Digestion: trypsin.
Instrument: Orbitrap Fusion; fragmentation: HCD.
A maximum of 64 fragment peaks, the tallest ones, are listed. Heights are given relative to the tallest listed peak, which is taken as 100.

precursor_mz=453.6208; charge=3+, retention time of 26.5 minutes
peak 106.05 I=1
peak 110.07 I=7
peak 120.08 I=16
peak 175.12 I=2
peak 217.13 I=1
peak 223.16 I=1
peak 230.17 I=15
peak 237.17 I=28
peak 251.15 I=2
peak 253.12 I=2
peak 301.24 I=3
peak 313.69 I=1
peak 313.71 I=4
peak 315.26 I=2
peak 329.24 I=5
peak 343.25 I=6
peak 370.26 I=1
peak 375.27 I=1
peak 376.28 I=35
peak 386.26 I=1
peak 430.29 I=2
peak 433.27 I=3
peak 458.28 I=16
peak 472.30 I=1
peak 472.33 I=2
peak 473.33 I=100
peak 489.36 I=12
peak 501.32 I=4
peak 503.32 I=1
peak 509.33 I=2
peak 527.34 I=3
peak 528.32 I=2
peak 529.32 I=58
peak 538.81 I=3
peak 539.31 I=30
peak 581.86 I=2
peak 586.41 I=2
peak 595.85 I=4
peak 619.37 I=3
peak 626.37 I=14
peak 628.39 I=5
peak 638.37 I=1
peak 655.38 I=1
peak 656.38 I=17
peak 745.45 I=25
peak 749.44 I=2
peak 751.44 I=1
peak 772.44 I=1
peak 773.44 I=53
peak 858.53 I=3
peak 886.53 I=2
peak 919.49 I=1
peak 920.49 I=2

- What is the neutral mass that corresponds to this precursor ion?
  The neutral mass is 1357.841 Da, from (m/z − 1.00728) × 3.

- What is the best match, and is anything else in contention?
  (tmt)-VEAPFIPK(tmt) (firm)

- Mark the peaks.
  376.28 is y1 | 473.33 is y2 | 237.17 is y2^2 | 586.41 is y3 | 329.24 is b1 | 458.28 is b2 | 529.32 is b3 | 626.37 is b4 | 773.44 is b5 | 886.53 is b6 | 301.24 is a1 | 430.29 is a2 | 501.32 is a3 | 745.45 is a5 | 858.53 is a6 | 120.08 is immonium F | 230.17 is whole tag

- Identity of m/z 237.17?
  The signal at m/z 237.17 corresponds to y2^2, namely the last 2 residues (PK), charge 2+.